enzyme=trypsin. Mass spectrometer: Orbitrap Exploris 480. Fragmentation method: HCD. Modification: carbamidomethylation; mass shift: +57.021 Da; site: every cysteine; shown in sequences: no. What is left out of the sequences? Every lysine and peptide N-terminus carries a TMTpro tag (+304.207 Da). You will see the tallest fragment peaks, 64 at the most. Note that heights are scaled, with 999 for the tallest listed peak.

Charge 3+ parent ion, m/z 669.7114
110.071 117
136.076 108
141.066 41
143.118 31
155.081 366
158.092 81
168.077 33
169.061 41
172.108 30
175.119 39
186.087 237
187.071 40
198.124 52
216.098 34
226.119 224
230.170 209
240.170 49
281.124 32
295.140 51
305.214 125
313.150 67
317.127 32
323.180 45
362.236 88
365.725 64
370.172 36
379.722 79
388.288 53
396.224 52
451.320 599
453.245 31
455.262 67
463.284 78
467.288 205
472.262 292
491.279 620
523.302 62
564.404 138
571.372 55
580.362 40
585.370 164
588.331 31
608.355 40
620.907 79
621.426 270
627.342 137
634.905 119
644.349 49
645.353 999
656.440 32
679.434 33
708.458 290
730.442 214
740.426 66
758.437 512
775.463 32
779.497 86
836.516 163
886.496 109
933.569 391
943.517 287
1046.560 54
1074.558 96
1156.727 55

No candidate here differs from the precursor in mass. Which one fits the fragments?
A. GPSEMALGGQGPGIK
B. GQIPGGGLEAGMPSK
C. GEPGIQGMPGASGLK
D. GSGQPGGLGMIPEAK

C
Ion matches (b and y): 4 for A, 2 for B, 16 for C and 2 for D.

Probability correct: 0.99
Fragment annotation:
y1: 451.320
y2: 564.404
y3: 621.426
y4: 708.458
y5: 779.497
y6: 836.516
y7: 933.569
y7++: 467.288
b1: 362.236
b2: 491.279
b3: 588.331
b4: 645.353
b5: 758.437
b6: 886.496
b7: 943.517
b8: 1074.558
b4-H2O: 627.342
b5-H2O: 740.426
a2: 463.284
a5: 730.442
a8: 1046.560
int PG: 155.081
int QG-CO: 158.092
int QG: 186.087
int GAS: 216.098
int PGA: 226.119
int PGAS: 313.150
int QGM: 317.127
int PGASG: 370.172
int PGIQ: 396.224
int PGIQG: 453.245
cleaved tag: 305.214